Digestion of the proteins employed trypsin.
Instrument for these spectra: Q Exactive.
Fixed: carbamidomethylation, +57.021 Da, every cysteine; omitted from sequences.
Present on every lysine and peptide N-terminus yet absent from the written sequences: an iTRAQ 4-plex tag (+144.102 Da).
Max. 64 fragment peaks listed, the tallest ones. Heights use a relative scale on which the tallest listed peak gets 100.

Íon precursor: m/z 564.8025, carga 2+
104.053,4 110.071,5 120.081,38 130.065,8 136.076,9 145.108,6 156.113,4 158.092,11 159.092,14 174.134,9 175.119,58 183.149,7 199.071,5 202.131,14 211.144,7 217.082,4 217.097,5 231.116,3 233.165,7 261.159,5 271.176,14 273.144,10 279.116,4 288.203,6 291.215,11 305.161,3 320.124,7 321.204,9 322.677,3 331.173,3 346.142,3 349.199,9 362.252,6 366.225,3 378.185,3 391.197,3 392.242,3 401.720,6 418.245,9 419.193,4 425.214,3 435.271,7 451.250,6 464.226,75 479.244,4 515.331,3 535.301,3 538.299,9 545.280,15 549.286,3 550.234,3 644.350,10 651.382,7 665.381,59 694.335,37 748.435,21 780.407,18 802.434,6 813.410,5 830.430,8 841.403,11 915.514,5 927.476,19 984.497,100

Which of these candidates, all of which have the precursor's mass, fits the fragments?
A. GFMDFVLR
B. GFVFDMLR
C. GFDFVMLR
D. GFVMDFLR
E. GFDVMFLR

Answer: E, GFDVMFLR. How many b and y ions does each candidate match? 7 for A, 7 for B, 9 for C, 9 for D and 11 for E.

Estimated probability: 0.99
Fragment annotation: y1 = 175.12, y2 = 288.20, y3 = 435.27, y5 = 665.38, y6 = 780.41, y7 = 927.48, b1 = 202.13, b2 = 349.20, b3 = 464.23, b5 = 694.34, b6 = 841.40, y1-NH3 = 158.09, y2-NH3 = 271.18, y3-NH3 = 418.25, y4-NH3 = 549.29, b4-H2O = 545.28, a1 = 174.13, a2 = 321.20, a6 = 813.41, int(VM) = 231.12, int(FL-CO) = 233.17, int(FL) = 261.16, int(MF) = 279.12, int(DVM) = 346.14, int(VMF) = 378.19, imm. M = 104.05, imm. F = 120.08, tag ion = 145.11